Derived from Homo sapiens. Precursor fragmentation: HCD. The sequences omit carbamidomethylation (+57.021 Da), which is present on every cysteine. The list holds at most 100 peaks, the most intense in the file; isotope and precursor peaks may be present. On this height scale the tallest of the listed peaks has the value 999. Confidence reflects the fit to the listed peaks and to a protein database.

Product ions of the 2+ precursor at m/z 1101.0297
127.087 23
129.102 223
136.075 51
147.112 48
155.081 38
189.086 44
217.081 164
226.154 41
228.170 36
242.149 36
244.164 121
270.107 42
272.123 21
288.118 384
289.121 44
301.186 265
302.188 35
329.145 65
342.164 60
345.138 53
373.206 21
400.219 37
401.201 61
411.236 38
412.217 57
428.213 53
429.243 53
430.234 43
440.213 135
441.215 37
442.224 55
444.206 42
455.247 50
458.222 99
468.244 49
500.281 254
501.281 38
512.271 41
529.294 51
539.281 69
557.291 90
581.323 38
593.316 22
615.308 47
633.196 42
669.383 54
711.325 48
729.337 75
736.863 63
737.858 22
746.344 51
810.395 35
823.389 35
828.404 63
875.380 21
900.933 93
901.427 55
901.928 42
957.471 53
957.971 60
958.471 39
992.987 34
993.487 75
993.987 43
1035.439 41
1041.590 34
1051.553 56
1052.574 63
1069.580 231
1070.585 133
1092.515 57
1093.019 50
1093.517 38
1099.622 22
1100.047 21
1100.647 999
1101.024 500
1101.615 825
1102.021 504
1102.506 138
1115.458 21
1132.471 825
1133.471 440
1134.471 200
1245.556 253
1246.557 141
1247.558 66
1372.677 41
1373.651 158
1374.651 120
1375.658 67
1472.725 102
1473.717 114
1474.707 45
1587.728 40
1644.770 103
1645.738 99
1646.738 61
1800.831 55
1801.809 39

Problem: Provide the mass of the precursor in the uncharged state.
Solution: 2200.045 Da = 2 × (m/z − 1.00728).

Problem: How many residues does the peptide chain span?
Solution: It contains 21 residues.

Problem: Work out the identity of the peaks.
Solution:
- 127.087: int(GP-CO)
- 129.102: y1-H2O
- 147.112: y1
- 155.081: int(GP)
- 189.086: a2
- 217.081: b2
- 226.154: y2-H2O
- 228.170: int(VK)
- 242.149: int(ALG)
- 244.164: y2
- 270.107: b3-H2O
- 272.123: int(VGD)
- 288.118: b3
- 289.121: b3 isotope
- 301.186: y3
- 302.188: y3 isotope
- 329.145: int(GVGD)
- 373.206: a4
- 400.219: int(GDVK)
- 401.201: b4
- 411.236: y4-H2O
- 412.217: y4-NH3
- 429.243: y4
- 440.213: b5-H2O
- 441.215: b5-H2O isotope
- 458.222: b5
- 500.281: y5
- 501.281: y5 isotope
- 529.294: a6
- 539.281: b6-H2O
- 557.291: b6
- 615.308: y6
- 633.196: int(PCEMD)
- 711.325: b8-H2O
- 729.337: b8
- 736.863: y13²⁺
- 746.344: y7
- 810.395: b9-H2O
- 828.404: b9
- 875.380: y8
- 900.933: y17²⁺
- 901.427: y17²⁺ isotope
- 901.928: y17²⁺ 2nd isotope
- 957.471: y18²⁺
- 957.971: y18²⁺ isotope
- 958.471: y18²⁺ 2nd isotope
- 992.987: y19²⁺
- 993.487: y19²⁺ isotope
- 993.987: y19²⁺ 2nd isotope
- 1041.590: a11
- 1069.580: b11
- 1070.585: b11 isotope
- 1092.515: precursor-NH3²⁺
- 1093.019: precursor-NH3²⁺ isotope
- 1093.517: precursor-NH3²⁺ 2nd isotope
- 1101.024: precursor²⁺
- 1115.458: y10-NH3
- 1132.471: y10
- 1133.471: y10 isotope
- 1134.471: y10 2nd isotope
- 1245.556: y11
- 1246.557: y11 isotope
- 1247.558: y11 2nd isotope
- 1373.651: y12
- 1374.651: y12 isotope
- 1375.658: y12 2nd isotope
- 1472.725: y13
- 1473.717: y13 isotope
- 1587.728: y14
- 1644.770: y15
- 1800.831: y17

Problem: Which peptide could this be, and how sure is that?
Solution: SEALGVGDVKLPCEMDAQGPK (confidence 0.99)

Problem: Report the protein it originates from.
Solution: Testin (TES, Q9UGI8), residues 184 to 204.